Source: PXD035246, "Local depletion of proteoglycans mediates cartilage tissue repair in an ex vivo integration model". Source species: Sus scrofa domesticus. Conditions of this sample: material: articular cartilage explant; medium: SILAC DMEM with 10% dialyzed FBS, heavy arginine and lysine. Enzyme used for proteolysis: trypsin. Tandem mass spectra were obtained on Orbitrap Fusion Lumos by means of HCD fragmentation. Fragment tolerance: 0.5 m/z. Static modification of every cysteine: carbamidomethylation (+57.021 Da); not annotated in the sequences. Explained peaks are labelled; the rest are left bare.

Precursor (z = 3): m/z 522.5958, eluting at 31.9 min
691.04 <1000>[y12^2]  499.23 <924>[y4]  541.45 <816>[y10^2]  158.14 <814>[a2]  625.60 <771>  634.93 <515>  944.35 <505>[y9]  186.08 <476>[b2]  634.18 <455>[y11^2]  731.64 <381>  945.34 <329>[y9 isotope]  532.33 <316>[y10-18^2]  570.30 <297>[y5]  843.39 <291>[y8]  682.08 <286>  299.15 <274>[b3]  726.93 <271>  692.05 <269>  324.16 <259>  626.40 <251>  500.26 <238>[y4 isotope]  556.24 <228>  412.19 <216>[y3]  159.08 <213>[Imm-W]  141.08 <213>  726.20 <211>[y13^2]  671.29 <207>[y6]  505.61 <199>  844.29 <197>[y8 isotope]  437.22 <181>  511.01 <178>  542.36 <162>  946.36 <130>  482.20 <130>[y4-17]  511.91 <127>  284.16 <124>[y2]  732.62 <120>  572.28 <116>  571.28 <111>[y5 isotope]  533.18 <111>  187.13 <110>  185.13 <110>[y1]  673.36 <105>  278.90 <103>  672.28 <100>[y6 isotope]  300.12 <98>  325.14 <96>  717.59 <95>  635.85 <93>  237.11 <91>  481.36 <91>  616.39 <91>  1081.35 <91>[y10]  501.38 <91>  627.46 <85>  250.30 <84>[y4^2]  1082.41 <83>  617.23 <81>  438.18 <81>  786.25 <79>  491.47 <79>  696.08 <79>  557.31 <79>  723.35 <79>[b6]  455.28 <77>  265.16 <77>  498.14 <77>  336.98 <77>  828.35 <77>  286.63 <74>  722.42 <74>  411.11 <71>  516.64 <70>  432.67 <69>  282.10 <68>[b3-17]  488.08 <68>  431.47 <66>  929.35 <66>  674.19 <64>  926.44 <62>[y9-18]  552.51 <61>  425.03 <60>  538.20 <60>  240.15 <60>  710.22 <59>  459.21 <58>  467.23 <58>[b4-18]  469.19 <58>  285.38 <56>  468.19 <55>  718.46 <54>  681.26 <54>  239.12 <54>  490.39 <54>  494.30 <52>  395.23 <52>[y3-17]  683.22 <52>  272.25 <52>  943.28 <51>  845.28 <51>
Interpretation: NALWHTGDTASQVR(+10.01)
Est. probability: 99%
Formula: C60[13C]6H102N18[15N]4O22
Error: +2.2 ppm
Explained intensity: 51%
Backbone bonds with an ion: 12 of 13
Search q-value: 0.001
From protein: Cartilage oligomeric matrix protein (COMP, A0A8D2BJ94)
Location: 653-666
Stretches of unproven order: G7-D8